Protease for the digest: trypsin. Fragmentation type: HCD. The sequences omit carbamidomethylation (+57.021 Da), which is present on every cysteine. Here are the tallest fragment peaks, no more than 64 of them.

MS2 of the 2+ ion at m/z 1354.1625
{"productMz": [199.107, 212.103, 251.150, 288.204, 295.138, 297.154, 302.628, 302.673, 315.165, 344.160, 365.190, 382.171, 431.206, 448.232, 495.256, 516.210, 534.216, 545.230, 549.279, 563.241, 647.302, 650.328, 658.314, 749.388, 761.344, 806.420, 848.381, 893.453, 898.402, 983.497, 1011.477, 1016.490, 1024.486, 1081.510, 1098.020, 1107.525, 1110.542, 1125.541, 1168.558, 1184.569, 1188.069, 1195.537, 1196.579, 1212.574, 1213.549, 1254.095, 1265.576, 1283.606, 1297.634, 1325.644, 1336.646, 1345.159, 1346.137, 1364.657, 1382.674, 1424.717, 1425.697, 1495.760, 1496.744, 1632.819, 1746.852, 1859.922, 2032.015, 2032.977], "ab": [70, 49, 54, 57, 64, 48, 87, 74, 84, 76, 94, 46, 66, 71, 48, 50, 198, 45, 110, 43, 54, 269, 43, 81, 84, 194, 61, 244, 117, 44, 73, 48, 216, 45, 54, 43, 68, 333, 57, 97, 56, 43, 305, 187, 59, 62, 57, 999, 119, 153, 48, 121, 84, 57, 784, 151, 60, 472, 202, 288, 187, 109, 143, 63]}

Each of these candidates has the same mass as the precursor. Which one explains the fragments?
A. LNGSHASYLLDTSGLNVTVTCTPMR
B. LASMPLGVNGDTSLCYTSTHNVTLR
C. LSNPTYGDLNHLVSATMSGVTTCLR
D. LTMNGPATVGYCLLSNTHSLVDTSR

Choice C, LSNPTYGDLNHLVSATMSGVTTCLR. Matching the b and y ions to the spectrum gives 2 for A, 2 for B, 26 for C and 2 for D.

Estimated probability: 99%
Peak labels: 288.204 -> y2 +LR | 448.232 -> y3 +C | 549.279 -> y4 +T | 650.328 -> y5 +T | 749.388 -> y6 +V | 806.420 -> y7 +G | 893.453 -> y8 +S | 1024.486 -> y9 +M | 1125.541 -> y10 +T | 1196.579 -> y11 +A | 1283.606 -> y12 +S | 1382.674 -> y13 +V | 1495.760 -> y14 +L | 1632.819 -> y15 +H | 1746.852 -> y16 +N | 1859.922 -> y17 +L | 2032.015 -> y19 +GD | 1016.490 -> y19(2+) | 1098.020 -> y20(2+) +Y | 1254.095 -> y23(2+) +NPT | 1297.634 -> y24(2+) +S | 315.165 -> b3 +LSN | 848.381 -> b8 | 1212.574 -> b11 +LNH | 1325.644 -> b12 +L | 1424.717 -> b13 +V | 431.206 -> y3-NH3 | 1107.525 -> y10-H2O | 1265.576 -> y12-H2O | 1364.657 -> y13-H2O | 1188.069 -> y22-H2O(2+) | 297.154 -> b3-H2O | 495.256 -> b5-H2O | 658.314 -> b6-H2O | 1195.537 -> b11-NH3 | 1184.569 -> a11 | 1345.159 -> precursor-H2O(2+) | 199.107 -> int. PT | 212.103 -> int. NP | 251.150 -> int. HL | 365.190 -> int. LNH | 534.216 -> int. PTYGD | 647.302 -> int. PTYGDL